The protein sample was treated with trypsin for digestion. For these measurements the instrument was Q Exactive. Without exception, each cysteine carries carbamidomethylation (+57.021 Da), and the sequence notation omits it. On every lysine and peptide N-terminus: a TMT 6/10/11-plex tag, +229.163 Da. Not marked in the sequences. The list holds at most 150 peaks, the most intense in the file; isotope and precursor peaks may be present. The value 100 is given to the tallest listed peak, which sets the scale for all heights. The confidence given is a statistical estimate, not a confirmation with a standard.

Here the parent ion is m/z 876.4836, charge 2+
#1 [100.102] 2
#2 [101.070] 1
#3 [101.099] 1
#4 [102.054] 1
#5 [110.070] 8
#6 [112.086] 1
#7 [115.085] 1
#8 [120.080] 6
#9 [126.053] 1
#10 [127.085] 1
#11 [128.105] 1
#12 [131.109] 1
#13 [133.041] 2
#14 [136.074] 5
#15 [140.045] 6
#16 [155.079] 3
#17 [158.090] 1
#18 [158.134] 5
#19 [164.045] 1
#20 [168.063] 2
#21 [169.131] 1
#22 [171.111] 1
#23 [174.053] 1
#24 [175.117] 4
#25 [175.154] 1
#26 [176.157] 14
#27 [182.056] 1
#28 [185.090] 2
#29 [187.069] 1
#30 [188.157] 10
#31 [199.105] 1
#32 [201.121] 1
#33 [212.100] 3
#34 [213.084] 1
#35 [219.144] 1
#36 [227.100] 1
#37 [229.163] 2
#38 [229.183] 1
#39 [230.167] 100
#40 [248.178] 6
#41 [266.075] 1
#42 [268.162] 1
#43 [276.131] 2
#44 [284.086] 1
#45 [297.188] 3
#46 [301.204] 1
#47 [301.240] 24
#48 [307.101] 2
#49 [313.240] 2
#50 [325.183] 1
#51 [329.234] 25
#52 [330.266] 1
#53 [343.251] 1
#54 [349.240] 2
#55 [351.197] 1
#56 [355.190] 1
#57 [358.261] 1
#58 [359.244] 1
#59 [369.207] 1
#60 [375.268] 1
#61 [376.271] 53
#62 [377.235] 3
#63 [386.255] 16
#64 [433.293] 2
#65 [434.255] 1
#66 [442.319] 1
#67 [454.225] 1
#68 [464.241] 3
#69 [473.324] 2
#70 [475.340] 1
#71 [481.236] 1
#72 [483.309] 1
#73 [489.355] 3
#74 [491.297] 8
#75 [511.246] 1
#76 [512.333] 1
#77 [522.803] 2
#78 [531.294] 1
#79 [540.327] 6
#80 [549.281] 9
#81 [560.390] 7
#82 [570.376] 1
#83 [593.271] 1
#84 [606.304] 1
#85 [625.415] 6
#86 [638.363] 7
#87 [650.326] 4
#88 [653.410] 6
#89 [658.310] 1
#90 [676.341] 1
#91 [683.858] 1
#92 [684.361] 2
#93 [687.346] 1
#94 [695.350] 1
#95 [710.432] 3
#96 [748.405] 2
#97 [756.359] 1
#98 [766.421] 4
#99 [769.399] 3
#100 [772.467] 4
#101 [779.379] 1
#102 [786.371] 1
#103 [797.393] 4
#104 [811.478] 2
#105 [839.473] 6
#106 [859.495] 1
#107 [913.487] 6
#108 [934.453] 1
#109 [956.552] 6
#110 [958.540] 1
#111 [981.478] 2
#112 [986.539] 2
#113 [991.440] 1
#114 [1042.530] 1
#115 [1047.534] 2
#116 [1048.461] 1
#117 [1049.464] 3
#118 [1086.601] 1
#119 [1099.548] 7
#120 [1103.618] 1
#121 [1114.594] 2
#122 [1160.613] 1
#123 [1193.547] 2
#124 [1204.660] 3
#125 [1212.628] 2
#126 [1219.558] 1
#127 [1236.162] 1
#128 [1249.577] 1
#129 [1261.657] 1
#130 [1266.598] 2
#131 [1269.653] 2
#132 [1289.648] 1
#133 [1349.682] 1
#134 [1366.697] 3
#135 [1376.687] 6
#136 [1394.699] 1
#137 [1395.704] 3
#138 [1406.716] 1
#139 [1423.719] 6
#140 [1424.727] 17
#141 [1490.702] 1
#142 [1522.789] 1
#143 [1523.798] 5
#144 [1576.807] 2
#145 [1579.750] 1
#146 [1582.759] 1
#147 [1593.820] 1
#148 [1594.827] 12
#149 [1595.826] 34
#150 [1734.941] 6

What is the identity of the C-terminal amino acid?
That is lysine (K).

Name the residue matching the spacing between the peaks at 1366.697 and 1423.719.
The difference is 57.022, which corresponds to glycine (G), residue mass 57.021.

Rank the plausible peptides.
- VGPGLGEFQFDK (confident)

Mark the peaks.
y1 376.271, y2 491.297, y3 638.363, y4 766.421, y5 913.487, y6 1042.530, y7 1099.548, y8 1212.628, y9 1269.653, y10 1366.697, y10++ 683.858, y11 1423.719, b1 329.234, b2 386.255, b3 483.309, b4 540.327, b5 653.410, b6 710.432, b7 839.473, b8 986.539, b9 1114.594, b10 1261.657, b11 1376.687, y1-NH3 359.244, y4-H2O 748.405, y10-NH3 1349.682, a1 301.240, a2 358.261, a4 512.333, a5 625.415, a7 811.478, a8 958.540, a9 1086.601, int(GPG) 212.100, int(PGL) 268.162, int(GPGL) 325.183, int(PGLGE) 454.225, Q immonium 101.070, E immonium 102.054, F immonium 120.080, whole tag 230.167

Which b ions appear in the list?
b1, b2, b3, b4, b5, b6, b7, b8, b9, b10 and b11.

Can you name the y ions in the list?
y1, y2, y3, y4, y5, y6, y7, y8, y9, y10 and y11.

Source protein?
Ferritin (NEMVEDRAFT_v1g175347, A7SXI8), residues 156 to 167 (not unique: other genes encoding it, 2).